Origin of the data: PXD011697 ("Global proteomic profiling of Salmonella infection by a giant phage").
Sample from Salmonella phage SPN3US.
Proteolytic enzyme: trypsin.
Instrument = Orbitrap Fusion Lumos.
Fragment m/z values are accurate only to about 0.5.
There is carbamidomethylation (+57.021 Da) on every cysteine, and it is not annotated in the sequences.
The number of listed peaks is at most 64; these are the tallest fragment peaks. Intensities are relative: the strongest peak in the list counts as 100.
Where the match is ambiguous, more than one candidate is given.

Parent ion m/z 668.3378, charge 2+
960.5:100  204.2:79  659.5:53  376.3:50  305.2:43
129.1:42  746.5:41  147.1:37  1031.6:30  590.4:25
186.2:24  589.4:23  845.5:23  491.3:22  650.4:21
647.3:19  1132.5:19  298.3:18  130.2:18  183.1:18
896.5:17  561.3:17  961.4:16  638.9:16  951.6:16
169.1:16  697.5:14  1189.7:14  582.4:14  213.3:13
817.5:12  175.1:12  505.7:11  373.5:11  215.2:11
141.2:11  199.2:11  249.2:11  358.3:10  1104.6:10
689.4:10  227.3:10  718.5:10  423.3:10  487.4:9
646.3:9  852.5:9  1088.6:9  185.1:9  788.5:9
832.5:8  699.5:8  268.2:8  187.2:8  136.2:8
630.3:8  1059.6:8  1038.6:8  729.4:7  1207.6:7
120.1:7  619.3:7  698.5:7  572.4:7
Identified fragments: y1-H2O (129.1); immonium Y (136.2); y1 (147.1); b1 (183.1); y2-H2O (186.2); y2 (204.2); b2 (298.3); y3 (305.2); y4-H2O (358.3); y4 (376.3); b6++ (423.3); y5 (491.3); y6-H2O (572.4); y6 (590.4); a4 (619.3); b4-NH3 (630.3); b4 (647.3); prec-H2O++ (659.5); y7 (689.4); b5-NH3 (729.4); b5 (746.5); a6 (817.5); b6 (845.5); y8 (852.5); b7 (960.5); b7 isotope (961.4); b8 (1031.6); y9 (1038.6); a9 (1104.6); b9 (1132.5); b10 (1189.7)
Proposed sequence: (+26.02)-RDWYVVDATGK
How sure: 0.80
Also possible: another sequence or form [0.20]